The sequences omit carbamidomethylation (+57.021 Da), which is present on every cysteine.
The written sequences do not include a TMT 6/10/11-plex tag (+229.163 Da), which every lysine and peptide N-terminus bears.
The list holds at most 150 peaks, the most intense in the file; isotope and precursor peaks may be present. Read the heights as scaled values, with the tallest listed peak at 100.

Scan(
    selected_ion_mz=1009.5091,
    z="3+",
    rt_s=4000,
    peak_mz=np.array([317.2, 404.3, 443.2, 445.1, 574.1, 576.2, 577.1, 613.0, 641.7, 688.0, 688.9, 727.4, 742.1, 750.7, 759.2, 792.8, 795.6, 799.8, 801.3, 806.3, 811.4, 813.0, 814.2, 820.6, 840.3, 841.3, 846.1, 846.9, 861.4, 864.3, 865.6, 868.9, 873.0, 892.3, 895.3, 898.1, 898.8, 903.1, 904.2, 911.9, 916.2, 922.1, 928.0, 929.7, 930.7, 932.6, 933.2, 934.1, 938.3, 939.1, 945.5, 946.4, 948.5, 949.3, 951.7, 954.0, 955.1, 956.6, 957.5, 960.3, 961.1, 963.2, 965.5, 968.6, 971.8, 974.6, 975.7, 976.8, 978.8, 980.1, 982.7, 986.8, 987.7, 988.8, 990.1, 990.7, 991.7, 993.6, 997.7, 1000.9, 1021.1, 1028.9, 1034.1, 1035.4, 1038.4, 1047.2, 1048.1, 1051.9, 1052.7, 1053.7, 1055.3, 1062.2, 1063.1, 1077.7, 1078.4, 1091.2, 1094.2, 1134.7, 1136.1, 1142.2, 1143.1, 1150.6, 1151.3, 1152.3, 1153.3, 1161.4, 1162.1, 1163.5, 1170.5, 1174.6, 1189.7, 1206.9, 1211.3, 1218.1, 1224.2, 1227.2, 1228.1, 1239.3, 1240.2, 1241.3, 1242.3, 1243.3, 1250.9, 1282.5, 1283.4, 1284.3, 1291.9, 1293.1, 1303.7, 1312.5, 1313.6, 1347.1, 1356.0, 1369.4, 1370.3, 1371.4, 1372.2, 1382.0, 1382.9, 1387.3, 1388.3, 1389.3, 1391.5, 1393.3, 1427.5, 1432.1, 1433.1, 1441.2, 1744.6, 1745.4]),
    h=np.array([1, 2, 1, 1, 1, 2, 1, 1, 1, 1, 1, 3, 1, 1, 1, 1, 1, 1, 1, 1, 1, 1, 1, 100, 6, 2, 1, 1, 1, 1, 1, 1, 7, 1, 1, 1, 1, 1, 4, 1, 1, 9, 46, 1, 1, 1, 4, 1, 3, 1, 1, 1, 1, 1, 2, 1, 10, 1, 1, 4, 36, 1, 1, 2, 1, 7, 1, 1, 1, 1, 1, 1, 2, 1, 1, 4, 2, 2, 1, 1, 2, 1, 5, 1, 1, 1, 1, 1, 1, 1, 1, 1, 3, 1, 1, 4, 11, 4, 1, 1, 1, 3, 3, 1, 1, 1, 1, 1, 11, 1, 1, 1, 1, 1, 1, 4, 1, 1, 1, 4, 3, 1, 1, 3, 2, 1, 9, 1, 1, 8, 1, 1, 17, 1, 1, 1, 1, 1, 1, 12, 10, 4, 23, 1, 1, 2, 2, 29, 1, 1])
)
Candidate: SSPPELPDVMKPQDSGGSANEQAVQ, 0.99
Chemical formula: C122[13C]8H210N32[15N]2O46S | Theoretical neutral mass: 3025.5068 Da | Intensity explained: 66% | Bonds covered: 17 of 24 | Organism: Mus musculus | Cleavage: one end was not made by the enzyme
Identified fragments: b11(2+) 820.6, b23(3+) 928.0, b24(2+) 1441.2, b23(2+) 1391.5, y24(2+) or b22(2+) 1356.0, y14 1387.3, b19(2+) 1170.5, y19(2+) 1094.2, y14 iso1 1388.3, b21(2+) 1291.9, y23(2+) 1312.5, y15(2+) 873.0, b6 840.3, b15(2+) 1034.1, y10 960.3, b20(2+) 1227.2, b18(2+) 1134.7, b13(2+) 933.2, b17(2+) 1091.2, b14(2+) 990.7, b10 1282.5, b9 1151.3, y16(2+) 938.3, y20(2+) 1150.6, b5 727.4, b2 404.3, b10 iso1 1283.4, y17(2+) 987.7, b6 iso1 841.3, b9 iso1 1152.3

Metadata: The sample was obtained from Mus musculus. The enzyme used for digestion was trypsin. The fragmentation method was CID. Fragment m/z values are accurate only to about 0.5.